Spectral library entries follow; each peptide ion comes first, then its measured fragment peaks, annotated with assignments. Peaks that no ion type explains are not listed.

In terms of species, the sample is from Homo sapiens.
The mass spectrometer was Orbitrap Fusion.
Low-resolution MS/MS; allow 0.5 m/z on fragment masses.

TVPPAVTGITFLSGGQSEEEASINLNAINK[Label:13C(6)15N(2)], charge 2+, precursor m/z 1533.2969
173.12/6 a2
201.21/6 b2
269.13/17 y2
365.14/32 y3-NH3
366.22/6 y3-NH3 13C
382.26/8 y3
448.19/7 b5-H2O
453.24/10 y4
466.13/17 b5
467.02/6 b5 13C
547.36/4 b6-H2O
567.35/14 y5
568.27/5 y5 13C
648.34/5 b7-H2O
666.49/7 b7
680.38/9 y6
681.42/4 y6 13C
777.40/6 y7-NH3
794.42/22 y7
795.43/11 y7 13C
818.56/6 b9-H2O
836.45/5 b9
907.54/8 y8
908.49/5 y8 13C
994.59/10 y9
995.56/6 y9 13C
1065.61/11 y10
1084.59/10 b11
1085.64/6 b11 13C
1194.65/7 y11
1195.79/5 y11 13C
1284.56/4 b13
1433.48/100 y28^2+
1539.70/5 y14
1540.72/5 y14 13C
1725.81/5 b18-NH3
1781.78/7 y17
1782.79/8 y17 13C
1871.79/5 b19
Posterior probability: 99%

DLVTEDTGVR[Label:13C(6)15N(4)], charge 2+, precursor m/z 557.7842
167.08/3 y1-H2O
185.13/15 y1
201.11/100 a2
229.09/44 b2
284.11/6 y2
328.12/5 b3
341.14/6 y3
424.25/4 y4-H2O
442.28/38 y4
443.27/5 y4 13C
686.36/23 y6
687.40/8 y6 13C
756.34/5 b7-H2O
769.40/5 y7-H2O
787.34/91 y7
788.35/31 y7 13C
886.41/34 y8
887.38/19 y8 13C
Posterior probability: 99%

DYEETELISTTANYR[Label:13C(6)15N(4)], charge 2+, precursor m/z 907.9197
185.16/16 y1
251.08/52 a2
279.05/24 b2
330.11/5 y2-H2O
348.17/7 y2
390.12/5 b3-H2O
408.10/17 b3
445.21/6 y3-NH3
462.19/9 y3
533.23/11 y4
537.23/10 b4
620.14/12 b5-H2O
634.30/18 y5
635.28/5 y5 13C
638.23/7 b5
735.35/22 y6
736.28/10 y6 13C
749.21/12 b6-H2O
767.26/7 b6
804.36/6 y7-H2O
822.37/100 y7
823.33/40 y7 13C
880.36/6 b7
935.40/64 y8
936.39/38 y8 13C
1048.53/42 y9
1049.56/24 y9 13C
1177.53/29 y10
1178.52/18 y10 13C
1278.60/26 y11
1279.58/21 y11 13C
1407.64/12 y12
1408.65/11 y12 13C
Posterior probability: 99%

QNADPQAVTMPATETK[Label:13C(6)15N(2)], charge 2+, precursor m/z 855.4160
155.04/7 y1
225.06/12 b2-H2O
226.07/58 b2-NH3
243.06/17 b2
256.14/14 y2
296.14/15 b3-H2O
297.14/44 b3-NH3
314.14/17 b3
368.18/9 y3-NH3
385.31/8 y3
411.13/38 b4-H2O
429.13/13 b4
468.24/12 y4-H2O
486.24/12 y4
636.28/11 b6-H2O
641.41/9 y12^2+
654.41/100 y6
655.33/33 y6 13C
708.30/12 b7-NH3
709.32/7 b7-NH3 13C
785.36/17 y7
786.31/6 y7 13C
807.30/10 b8-NH3
886.44/40 y8
887.36/19 y8 13C
985.51/29 y9
986.47/12 y9 13C
1038.37/7 b10-H2O
1056.52/32 y10
1057.52/19 y10 13C
1184.52/6 y11
1281.55/47 y12
Posterior probability: 99%

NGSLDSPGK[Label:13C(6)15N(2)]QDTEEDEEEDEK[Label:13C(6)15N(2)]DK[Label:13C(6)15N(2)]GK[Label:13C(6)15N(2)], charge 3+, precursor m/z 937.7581
171.95/29 b2
212.03/23 y2
259.08/37 b3
348.23/49 y3
463.27/25 y4
728.46/37 y6 or b8
843.51/45 y7
972.56/22 y8
992.48/27 b10
1071.17/30 y18^2+
1101.62/44 y9
1102.73/29 y9 13C
1107.56/21 b11
1119.95/76 y19^2+
1163.23/100 y20^2+
1220.79/93 y21^2+
1232.86/22 b22^2+
1277.23/66 y22^2+
Posterior probability: 99%